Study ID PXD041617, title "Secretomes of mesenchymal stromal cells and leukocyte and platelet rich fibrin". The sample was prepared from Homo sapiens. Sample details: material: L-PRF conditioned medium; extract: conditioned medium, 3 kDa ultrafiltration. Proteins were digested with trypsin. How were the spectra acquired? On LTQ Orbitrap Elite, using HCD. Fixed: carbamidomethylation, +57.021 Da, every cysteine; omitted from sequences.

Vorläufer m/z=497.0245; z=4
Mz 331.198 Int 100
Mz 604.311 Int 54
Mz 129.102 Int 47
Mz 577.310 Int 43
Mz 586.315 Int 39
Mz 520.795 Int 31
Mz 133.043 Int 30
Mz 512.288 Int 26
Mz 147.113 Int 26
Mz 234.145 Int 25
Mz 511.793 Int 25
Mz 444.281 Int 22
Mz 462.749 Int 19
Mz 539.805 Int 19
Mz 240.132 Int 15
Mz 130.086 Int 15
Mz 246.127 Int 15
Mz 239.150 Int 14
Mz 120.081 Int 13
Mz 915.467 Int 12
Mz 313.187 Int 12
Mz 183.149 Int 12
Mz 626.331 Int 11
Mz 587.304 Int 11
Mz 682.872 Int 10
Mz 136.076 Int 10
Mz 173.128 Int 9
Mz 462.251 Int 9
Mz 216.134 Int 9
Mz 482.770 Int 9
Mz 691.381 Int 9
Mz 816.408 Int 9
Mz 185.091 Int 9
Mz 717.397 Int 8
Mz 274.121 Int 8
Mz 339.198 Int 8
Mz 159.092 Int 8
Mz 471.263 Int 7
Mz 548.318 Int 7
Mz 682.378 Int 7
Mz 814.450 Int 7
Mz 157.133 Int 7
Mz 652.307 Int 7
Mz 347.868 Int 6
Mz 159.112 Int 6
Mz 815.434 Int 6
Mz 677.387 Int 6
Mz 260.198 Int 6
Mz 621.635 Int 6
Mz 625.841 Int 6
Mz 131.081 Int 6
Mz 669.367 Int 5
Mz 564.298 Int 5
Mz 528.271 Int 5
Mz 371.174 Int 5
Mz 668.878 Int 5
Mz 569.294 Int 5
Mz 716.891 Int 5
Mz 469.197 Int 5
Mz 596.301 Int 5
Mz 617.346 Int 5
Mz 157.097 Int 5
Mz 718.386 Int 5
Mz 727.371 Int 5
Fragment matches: {"b2-H2O^2+": 120.081, "y1-H2O": 129.102, "y1-NH3": 130.086, "Imm-C(cam)": 133.043, "y1": 147.113, "y3-H2O^2+": 157.097, "PS internal": 185.091, "y2-H2O": 216.134, "y2": 234.145, "b2-H2O": 239.150, "b2-NH3": 240.132, "IC-CO internal": 246.127, "IC internal": 274.121, "y3-H2O": 313.187, "y3": 331.198, "PIC internal": 371.174, "y4": 444.281, "b8-H2O^2+": 462.251, "b8-NH3^2+": 462.749, "b8^2+": 471.263, "b9-H2O^2+": 511.793, "b9-NH3^2+": 512.288, "b9^2+": 520.795, "b10-H2O^2+": 577.310, "b10^2+": 586.315, "y5": 604.311, "b11-H2O^2+": 625.841, "b11-NH3^2+": 626.331, "b12-H2O^2+": 682.378, "b12-NH3^2+": 682.872, "b12^2+": 691.381, "y6": 717.397, "y7": 814.450, "y14^2+": 815.434}
Leading candidate: QKVSVNERVMPICLPSK (secure)
Elemental formula: C85H149N25O25S2; Mass error: +4.6 ppm; Intensity explained: 76%; Cleavages seen: 10 of 16; From protein: Haptoglobin (HP, P00738); Position in protein: 254-270; Order taken from the database: Q1-V3, S4-R8